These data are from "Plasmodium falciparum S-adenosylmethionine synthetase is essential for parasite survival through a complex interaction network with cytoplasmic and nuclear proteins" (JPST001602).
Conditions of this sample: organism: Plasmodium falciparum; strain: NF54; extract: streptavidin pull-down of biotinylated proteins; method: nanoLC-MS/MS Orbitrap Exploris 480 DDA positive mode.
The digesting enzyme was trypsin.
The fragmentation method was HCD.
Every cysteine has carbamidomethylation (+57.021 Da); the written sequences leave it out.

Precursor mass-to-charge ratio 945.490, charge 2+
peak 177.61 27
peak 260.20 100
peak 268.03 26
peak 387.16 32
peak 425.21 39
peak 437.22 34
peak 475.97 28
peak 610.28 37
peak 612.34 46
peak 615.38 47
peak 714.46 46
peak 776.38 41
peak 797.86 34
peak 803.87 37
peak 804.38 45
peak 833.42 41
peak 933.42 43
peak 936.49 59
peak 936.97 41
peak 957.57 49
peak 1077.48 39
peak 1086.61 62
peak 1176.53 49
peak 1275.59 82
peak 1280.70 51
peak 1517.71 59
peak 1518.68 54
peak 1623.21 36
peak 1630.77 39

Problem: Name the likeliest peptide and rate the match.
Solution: (pyro)-QIAENAGHEGSVVAGNILK (0.99)

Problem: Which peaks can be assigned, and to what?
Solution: [(260.20, "y2"), (615.38, "y6"), (714.46, "y7"), (957.57, "y10"), (1086.61, "y11"), (612.34, "y12^2"), (1280.70, "y13"), (833.42, "y17^2"), (425.21, "b4"), (610.28, "b6"), (804.38, "b8"), (933.42, "b9"), (1077.48, "b11"), (1176.53, "b12"), (1275.59, "b13"), (1517.71, "b16"), (1630.77, "b17"), (936.49, "prec-H2O^2"), (936.97, "prec-NH3^2")]

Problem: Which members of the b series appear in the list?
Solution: b4, b6, b8, b9, b11, b12, b13, b16 and b17.

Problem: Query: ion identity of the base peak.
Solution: Identity of m/z 260.20: y2 - the last 2 residues (LK), charge 1+.

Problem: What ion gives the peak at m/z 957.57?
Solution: m/z 957.57 represents y10, namely the last 10 residues (GSVVAGNILK), charge 1+.